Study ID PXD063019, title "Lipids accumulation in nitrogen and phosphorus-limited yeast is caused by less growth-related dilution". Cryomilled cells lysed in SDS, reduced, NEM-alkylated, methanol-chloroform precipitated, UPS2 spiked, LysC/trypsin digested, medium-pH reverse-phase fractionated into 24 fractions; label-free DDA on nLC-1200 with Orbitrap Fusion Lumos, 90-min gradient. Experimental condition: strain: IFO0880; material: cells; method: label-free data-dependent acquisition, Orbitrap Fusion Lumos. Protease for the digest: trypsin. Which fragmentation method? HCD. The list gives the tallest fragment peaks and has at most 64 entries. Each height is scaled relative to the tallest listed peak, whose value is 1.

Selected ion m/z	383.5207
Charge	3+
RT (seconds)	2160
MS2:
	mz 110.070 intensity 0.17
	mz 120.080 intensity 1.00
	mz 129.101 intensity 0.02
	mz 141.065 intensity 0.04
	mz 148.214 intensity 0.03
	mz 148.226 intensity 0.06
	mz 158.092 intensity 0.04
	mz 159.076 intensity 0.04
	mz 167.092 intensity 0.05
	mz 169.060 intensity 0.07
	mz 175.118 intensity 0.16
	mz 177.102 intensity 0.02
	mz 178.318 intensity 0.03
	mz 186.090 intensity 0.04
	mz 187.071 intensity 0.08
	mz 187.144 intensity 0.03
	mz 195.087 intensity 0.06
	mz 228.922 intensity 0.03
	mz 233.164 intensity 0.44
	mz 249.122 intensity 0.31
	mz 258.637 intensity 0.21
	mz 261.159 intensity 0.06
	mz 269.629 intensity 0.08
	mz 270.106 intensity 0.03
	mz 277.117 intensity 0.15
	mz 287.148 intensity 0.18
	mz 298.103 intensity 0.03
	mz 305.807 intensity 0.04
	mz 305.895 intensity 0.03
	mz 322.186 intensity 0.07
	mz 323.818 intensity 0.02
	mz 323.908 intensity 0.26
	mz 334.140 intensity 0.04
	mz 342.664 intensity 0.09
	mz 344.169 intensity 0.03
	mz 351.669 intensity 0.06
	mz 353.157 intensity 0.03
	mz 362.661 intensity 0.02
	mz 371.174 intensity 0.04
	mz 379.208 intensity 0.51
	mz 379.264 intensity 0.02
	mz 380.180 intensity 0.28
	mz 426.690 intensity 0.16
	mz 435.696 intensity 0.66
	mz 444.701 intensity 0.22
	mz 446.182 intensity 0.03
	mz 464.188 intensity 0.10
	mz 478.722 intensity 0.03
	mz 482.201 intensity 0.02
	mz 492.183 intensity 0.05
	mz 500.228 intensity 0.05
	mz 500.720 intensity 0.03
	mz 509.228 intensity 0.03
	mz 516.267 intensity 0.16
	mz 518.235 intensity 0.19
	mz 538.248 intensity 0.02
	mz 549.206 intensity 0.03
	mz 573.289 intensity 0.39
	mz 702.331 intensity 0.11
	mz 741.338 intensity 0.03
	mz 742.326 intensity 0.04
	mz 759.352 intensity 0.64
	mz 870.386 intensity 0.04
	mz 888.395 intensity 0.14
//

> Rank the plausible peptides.
LFEGEGHGFR, high, 99%

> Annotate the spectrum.
immonium F 120.080, y8-H2O++ 435.696, y7+ 759.352, y3+ 379.208, a2+ 233.164, y5+ 573.289, int. FE-CO 249.122, y7++ 380.180, y8++ 444.701, y4++ 258.637, y9++ 518.235, y5++ 287.148, immonium H 110.070, y4+ 516.267, y1+ 175.118, int. FE 277.117, y8+ 888.395, y6+ 702.331, y6-H2O++ 342.664, int. EG 187.071, y2+ 322.186, int. EG-H2O 169.060, int. GH 195.087, b2+ 261.159, y6++ 351.669, int. GH-CO 167.092, int. FEG 334.140, y8-H2O+ 870.386, int. EG-CO 159.076, y1-NH3+ 158.092, y7-NH3+ 742.326, y7-H2O++ 371.174, y9-H2O++ 509.228, y7-H2O+ 741.338

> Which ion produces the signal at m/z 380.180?
m/z 380.180 is due to y7++, that is, the last 7 residues (GEGHGFR), charge 2+.

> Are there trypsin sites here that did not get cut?
Missed sites: 0.

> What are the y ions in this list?
y1, y2, y3, y4, y5, y6, y7, y8 and y9.

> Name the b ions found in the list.
b2.